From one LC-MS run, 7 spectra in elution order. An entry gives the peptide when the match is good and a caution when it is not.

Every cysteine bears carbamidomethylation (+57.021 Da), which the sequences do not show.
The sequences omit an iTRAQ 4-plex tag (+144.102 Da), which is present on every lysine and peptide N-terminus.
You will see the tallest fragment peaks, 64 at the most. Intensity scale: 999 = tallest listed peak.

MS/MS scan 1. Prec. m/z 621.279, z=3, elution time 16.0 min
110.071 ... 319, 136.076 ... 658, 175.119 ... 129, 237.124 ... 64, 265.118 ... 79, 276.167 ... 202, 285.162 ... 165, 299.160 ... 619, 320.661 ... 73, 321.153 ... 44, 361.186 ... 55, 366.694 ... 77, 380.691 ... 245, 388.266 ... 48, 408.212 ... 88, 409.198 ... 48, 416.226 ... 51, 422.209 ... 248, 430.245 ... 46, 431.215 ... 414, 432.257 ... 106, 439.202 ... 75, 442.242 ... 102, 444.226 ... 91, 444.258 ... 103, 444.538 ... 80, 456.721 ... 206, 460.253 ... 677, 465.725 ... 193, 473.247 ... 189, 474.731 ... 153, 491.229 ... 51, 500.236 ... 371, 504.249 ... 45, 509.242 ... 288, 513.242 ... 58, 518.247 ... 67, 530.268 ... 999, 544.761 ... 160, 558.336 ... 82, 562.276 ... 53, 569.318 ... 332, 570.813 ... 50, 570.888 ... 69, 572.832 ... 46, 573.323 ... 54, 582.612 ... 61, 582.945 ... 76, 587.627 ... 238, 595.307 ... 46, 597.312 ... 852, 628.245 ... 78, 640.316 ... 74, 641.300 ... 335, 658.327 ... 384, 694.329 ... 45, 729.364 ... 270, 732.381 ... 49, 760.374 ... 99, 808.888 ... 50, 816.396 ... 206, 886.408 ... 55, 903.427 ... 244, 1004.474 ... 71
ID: ESVHYTSSAQGGAS(+79.97)TR [high, 90%] or ESVHYTSSAQGGAST(+79.97)R [very low, 5%]
Same sequence; the site is what is uncertain.
Peak labels (first sequence): 530.268 y6-98, 597.312 b4, 460.253 b3, 136.076 imm Y, 299.160 b4^2, 431.215 b6^2, 658.327 y7-98, 569.318 a4, 110.071 imm H, 509.242 b8-18^2, 729.364 y8-98, 422.209 b6-18^2, 380.691 b5^2, 903.427 y10-98, 816.396 y9-98, 276.167 y2, 465.725 b7-18^2, 473.247 y5-98, 544.761 b9-18^2, 474.731 b7^2, 175.119 y1, 432.257 a3, 442.242 b3-18, 760.374 b5, 265.118 internal-YT, 628.245 y6, 1004.474 y11-98, 518.247 b8^2, 237.124 y5-98^2, 361.186 b2, 416.226 y4-98, 732.381 a5

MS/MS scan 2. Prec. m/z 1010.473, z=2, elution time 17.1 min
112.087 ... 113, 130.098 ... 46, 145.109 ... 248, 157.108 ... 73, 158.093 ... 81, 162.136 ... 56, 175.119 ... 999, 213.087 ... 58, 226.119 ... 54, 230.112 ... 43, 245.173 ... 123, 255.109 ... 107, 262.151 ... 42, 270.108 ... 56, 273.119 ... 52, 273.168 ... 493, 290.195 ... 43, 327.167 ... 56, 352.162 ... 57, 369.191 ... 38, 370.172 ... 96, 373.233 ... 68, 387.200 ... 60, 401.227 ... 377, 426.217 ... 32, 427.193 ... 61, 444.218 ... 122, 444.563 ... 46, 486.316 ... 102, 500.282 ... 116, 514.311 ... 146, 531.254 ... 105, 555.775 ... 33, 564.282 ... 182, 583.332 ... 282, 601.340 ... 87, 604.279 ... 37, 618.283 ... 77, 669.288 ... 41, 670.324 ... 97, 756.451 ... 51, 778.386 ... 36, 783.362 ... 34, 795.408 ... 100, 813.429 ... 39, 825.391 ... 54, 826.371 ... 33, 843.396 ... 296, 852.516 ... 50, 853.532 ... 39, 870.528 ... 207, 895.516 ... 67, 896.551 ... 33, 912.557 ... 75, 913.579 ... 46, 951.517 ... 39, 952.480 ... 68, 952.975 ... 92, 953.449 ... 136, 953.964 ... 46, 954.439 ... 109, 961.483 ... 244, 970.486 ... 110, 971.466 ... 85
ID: QQLS(+79.97)PDRQPQSSGPDR [very high, 99%]
Peak labels: 175.119 y1, 273.168 b1, 401.227 b2, 843.396 y8, 583.332 b4-98, 145.109 intact tag, 961.483 precursor-98^2, 564.282 y10^2, 514.311 b3, 953.449 y9-18, 245.173 a1, 444.218 y4, 112.087 imm R-17, 954.439 y9-17, 531.254 y5, 486.316 a3, 795.408 b6-98, 670.324 y12^2, 370.172 y3-17, 158.093 y1-17, 618.283 y6, 157.108 y1-18, 373.233 a2, 427.193 y4-17, 387.200 y3, 213.087 internal-PD, 270.108 internal-GPD, 825.391 y8-18, 226.119 internal-QP, 273.119 y2-17, 951.517 b7-98, 369.191 y3-18, 555.775 y10-17^2, 826.371 y8-17, 426.217 y4-18

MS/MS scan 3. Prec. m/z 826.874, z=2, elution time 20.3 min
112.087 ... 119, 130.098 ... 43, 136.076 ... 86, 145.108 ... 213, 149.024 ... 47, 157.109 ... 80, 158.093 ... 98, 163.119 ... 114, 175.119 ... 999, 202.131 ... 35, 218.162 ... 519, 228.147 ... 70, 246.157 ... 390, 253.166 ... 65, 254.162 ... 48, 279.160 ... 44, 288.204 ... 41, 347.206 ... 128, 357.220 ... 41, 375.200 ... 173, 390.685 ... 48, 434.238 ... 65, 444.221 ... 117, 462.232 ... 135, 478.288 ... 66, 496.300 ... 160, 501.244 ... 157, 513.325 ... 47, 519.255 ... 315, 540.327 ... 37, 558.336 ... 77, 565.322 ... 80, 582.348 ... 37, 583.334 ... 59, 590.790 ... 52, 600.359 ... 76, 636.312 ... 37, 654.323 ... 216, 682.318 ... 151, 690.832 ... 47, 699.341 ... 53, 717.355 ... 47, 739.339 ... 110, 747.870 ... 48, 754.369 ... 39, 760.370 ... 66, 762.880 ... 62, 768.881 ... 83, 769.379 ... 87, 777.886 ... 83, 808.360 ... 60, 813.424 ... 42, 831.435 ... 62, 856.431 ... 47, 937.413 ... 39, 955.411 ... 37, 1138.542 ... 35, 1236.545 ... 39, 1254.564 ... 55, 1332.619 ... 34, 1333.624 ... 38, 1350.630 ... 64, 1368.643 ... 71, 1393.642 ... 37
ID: TESGYGSESS(+79.97)LRR [moderate, 75%] or TESGYGSES(+79.97)SLRR [very low, 20%]
Same sequence; the site is what is uncertain.
Peak labels (first sequence): 175.119 y1, 218.162 a1, 246.157 b1, 519.255 b4, 654.323 a5, 145.108 intact tag, 375.200 b2, 501.244 b4-18, 682.318 b5, 462.232 b3, 347.206 a2, 112.087 imm R-17, 444.221 b3-18, 739.339 b6, 158.093 y1-17, 136.076 imm Y, 777.886 precursor-98^2, 157.109 y1-18, 600.359 y5-98, 434.238 a3, 808.360 b7-18, 590.790 y11-98^2, 690.832 b12-98^2, 513.325 y4-98, 955.411 b8

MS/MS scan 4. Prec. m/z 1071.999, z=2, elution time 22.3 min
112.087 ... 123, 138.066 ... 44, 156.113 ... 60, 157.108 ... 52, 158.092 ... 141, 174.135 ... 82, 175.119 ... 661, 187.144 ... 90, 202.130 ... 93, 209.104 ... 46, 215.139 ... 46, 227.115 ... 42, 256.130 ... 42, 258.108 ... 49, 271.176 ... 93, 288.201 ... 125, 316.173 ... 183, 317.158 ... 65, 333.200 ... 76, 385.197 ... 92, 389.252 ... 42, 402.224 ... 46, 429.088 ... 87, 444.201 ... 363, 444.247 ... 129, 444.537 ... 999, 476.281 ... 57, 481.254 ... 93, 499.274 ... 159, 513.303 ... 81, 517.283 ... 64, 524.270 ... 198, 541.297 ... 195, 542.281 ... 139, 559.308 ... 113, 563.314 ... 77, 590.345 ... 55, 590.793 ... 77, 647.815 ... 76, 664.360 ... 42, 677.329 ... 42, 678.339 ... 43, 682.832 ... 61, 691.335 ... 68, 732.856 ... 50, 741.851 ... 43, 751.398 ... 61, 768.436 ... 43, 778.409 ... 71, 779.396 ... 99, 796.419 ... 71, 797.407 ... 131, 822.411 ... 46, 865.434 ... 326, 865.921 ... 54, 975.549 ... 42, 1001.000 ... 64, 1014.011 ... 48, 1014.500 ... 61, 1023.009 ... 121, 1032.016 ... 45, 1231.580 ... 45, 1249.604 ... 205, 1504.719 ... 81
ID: GNSRPGT(+79.97)PSAEGGSTSSTLR [high, 90%] or GNSRPGTPS(+79.97)AEGGSTSSTLR [very low, 5%]
Same sequence; the site is what is uncertain.
Peak labels (first sequence): 175.119 y1, 865.434 y9, 1249.604 y13, 541.297 b4-18, 316.173 b2, 158.092 y1-17, 542.281 b4-17, 288.201 y2, 112.087 imm R-17, 1023.009 precursor-98^2, 559.308 b4, 271.176 y2-17, 202.130 b1, 385.197 b3-18, 187.144 internal-TL-28, 174.135 a1, 590.793 b11-98^2, 563.314 y5, 647.815 b13-98^2, 796.419 b7-98, 691.335 b14-98^2, 751.398 y7, 476.281 y4, 157.108 y1-18, 258.108 internal-AEG, 215.139 internal-TL, 1231.580 y13-18, 741.851 b15-98^2, 664.360 y6, 389.252 y3, 256.130 internal-PSA

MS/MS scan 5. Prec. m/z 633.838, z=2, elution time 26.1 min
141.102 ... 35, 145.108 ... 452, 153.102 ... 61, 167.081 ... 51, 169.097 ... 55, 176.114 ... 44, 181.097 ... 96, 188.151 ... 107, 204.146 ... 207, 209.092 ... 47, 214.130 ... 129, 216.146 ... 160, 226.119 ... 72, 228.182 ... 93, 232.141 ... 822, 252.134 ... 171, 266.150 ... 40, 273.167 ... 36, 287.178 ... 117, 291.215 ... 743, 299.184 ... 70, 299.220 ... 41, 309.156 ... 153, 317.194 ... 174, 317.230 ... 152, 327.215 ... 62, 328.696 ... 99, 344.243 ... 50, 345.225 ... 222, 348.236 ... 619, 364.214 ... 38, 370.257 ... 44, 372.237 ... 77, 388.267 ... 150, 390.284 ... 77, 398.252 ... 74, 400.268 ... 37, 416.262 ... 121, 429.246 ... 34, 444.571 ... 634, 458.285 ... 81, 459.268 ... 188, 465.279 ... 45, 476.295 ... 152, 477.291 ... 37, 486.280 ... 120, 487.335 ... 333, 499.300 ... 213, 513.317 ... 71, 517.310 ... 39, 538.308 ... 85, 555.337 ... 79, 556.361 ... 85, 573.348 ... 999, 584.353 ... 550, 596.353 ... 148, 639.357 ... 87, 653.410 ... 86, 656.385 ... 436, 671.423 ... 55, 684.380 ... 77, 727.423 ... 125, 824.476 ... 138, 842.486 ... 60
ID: SLPAT(+79.97)PQGK [very high, 99%]
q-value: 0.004
Peak labels: 573.348 y4, 232.141 b1, 291.215 y1, 348.236 y2, 145.108 intact tag, 656.385 y5-98, 345.225 b2, 204.146 a1, 459.268 y3-17, 317.230 a2, 476.295 y3, 596.353 b5-98, 824.476 y7-98, 727.423 y6-98, 287.178 y4^2, 328.696 y5-98^2, 458.285 y3-18, 555.337 y4-18, 226.119 internal-PQ, 513.317 b4, 327.215 b2-18, 169.097 internal-PA, 364.214 y6-98^2, 477.291 y3 13C, 141.102 internal-PA-28

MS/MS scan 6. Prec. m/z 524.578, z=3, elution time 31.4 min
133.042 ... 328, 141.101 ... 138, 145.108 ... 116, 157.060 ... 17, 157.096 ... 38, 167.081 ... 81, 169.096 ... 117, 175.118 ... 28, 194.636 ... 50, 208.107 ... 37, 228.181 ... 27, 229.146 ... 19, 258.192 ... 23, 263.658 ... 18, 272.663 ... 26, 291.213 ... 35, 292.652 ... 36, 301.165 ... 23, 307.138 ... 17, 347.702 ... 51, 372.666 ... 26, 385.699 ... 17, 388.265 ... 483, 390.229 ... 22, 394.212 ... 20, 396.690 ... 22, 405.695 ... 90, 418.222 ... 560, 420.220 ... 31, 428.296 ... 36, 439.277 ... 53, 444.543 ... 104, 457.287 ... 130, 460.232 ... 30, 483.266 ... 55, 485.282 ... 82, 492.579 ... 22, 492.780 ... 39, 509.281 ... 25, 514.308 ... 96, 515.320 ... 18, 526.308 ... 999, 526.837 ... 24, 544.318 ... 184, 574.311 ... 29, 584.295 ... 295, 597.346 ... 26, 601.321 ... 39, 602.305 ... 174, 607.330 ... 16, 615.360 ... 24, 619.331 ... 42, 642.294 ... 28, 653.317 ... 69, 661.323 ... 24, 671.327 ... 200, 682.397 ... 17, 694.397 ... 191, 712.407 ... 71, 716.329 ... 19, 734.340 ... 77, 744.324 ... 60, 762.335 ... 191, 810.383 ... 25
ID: LCPSCPASS(+79.97)PK [very high, 98%]
Peak labels: 418.222 b2, 388.265 y2, 133.042 imm C(cam), 584.295 b4-18, 762.335 b5, 544.318 y4-98, 602.305 b4, 141.101 internal-PA-28, 457.287 y3-98, 169.096 internal-PA, 145.108 intact tag, 405.695 y6^2, 734.340 a5, 712.407 y6-98, 744.324 b5-18, 194.636 y2^2, 291.213 y1, 574.311 a4, 642.294 y4, 272.663 y4-98^2, 810.383 y6, 615.360 y5-98, 258.192 b1, 390.229 a2, 396.690 y6-18^2, 229.146 y3-98^2

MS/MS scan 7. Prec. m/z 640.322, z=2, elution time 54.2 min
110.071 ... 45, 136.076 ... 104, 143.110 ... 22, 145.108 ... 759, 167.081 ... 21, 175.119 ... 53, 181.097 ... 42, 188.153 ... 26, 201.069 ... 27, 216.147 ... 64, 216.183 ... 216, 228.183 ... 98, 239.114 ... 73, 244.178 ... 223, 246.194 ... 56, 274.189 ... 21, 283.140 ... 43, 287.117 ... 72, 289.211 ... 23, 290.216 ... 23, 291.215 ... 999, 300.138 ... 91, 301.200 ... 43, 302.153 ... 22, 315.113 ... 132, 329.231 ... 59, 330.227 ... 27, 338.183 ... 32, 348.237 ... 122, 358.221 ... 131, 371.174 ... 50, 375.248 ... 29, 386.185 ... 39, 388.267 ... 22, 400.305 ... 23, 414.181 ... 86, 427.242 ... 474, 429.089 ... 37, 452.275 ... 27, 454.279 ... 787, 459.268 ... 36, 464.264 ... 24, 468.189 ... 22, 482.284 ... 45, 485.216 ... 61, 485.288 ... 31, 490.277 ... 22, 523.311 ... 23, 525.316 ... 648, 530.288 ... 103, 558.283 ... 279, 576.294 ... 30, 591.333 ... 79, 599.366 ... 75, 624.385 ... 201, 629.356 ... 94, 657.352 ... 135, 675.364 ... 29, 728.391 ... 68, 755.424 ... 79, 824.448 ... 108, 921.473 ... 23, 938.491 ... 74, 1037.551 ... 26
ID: VNS(+79.97)MVAYK [very high, 99%]
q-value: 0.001
Peak labels: 291.215 y1, 454.279 y2, 145.108 intact tag, 525.316 y3, 427.242 b3-98, 558.283 b4-98, 244.178 b1, 216.183 a1, 624.385 y4, 657.352 b5-98, 358.221 b2, 824.448 y6-98, 136.076 imm Y, 591.333 precursor-98^2, 755.424 y5, 938.491 y7-98, 728.391 b6-98, 330.227 a2, 302.153 internal-MVA, 274.189 y1-17

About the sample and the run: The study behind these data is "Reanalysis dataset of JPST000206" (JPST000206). The sample was prepared from Homo sapiens. Conditions of this sample: strain: HCT116; material: cells; extract: IMAC phosphopeptide enrichment; itraq mix: metastatic clone (116, 117) and non-metastatic parent clone (114, 115). Enzyme: trypsin. Data acquired on LTQ Orbitrap Velos.